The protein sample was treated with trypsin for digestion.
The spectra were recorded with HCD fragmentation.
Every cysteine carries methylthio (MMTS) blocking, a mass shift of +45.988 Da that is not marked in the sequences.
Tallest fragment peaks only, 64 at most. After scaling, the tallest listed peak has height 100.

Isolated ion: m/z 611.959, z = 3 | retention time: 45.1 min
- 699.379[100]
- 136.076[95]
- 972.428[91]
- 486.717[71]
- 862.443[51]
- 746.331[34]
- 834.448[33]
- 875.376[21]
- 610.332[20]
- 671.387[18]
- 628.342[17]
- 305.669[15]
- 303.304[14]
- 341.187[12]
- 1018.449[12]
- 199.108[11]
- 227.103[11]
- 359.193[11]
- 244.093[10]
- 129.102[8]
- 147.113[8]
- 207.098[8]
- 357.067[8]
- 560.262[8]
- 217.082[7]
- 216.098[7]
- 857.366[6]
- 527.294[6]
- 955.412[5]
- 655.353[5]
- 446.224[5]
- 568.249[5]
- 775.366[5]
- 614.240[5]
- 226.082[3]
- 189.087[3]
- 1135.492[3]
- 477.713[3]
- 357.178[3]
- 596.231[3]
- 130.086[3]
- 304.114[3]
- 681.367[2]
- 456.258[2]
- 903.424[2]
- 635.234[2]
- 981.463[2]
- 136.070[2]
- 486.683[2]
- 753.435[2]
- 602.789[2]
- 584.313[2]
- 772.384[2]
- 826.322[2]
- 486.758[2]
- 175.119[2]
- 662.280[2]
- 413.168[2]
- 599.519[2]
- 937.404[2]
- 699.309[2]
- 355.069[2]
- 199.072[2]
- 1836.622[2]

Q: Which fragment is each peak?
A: y1-H2O+ 129.10, y1-NH3+ 130.09, imm(Y) 136.08, y1+ 147.11, int PE-CO 199.11, int EN-CO 216.10, int EN-H2O 226.08, int PE 227.10, int EN 244.09, b6-H2O++ 305.67, y3+ 359.19, int PEGE 413.17, y4+ 446.22, b4+ 456.26, y9-H2O++ 477.71, y9++ 486.72, b5+ 527.29, y10++ 568.25, b6-H2O+ 610.33, int PEGENS 614.24, b6+ 628.34, a7+ 671.39, b7-H2O+ 681.37, b7+ 699.38, y7+ 746.33, a8+ 834.45, y8-H2O+ 857.37, b8+ 862.44, y8+ 875.38, y9+ 972.43, y10+ 1135.49

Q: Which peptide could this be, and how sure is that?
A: {"RVEAATAYPEGENSPDK": "high"}

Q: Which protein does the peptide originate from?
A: MORC family CW-type zinc finger protein 4 (Morc4, Q8BMD7), residues 593 to 609.

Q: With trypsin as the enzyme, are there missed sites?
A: missed=1; after R1.